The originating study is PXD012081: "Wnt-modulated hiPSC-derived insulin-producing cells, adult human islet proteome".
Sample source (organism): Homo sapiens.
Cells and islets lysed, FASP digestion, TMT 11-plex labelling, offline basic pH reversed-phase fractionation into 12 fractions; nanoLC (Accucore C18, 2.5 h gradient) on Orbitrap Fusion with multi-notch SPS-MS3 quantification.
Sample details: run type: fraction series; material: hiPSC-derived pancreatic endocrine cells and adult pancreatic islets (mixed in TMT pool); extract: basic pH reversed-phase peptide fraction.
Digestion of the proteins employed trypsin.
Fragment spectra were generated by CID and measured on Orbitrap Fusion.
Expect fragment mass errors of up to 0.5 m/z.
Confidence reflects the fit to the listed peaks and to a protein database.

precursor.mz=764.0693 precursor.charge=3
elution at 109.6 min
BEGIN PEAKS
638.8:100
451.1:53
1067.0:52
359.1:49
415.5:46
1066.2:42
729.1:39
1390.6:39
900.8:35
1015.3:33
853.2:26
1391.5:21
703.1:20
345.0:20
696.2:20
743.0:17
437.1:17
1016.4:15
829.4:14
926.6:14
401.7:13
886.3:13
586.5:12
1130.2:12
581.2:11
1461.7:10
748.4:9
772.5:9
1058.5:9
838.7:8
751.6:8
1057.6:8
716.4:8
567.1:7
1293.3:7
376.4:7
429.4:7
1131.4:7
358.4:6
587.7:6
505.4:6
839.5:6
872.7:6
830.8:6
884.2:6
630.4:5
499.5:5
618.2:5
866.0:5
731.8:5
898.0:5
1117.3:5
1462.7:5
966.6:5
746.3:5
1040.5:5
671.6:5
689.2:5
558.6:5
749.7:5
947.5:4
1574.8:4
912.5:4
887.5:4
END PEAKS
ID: [TMT6plex]-K[TMT6plex]ELAPYDENWFYTR [99%]
Formula: C102[13C]8H158N22[15N]2O29
Mass error: +1.1 ppm
Cleavages seen: 11 of 13
Organism: Homo sapiens
Measured neutral mass: 2289.186 Da
Matched peaks:
ion	m/z
b7(2+)	638.8
b4(2+)	451.1
b2(2+)	359.1
b3(2+)	415.5
y10	1390.6
b4	900.8
y7	1015.3
b10(2+)	853.2
y10+i	1391.5
b8(2+)	703.1
y10(2+)	696.2
y7+i	1016.4
b3	829.4
b11(2+)	926.6
y6	886.3
y4	586.5
y8	1130.2
b6(2+)	581.2
y11	1461.7
y5	772.5
b13(2+)	1058.5
b2	716.4
y9	1293.3
y8+i	1131.4
y11+i	1462.7
y12	1574.8
y6+i	887.5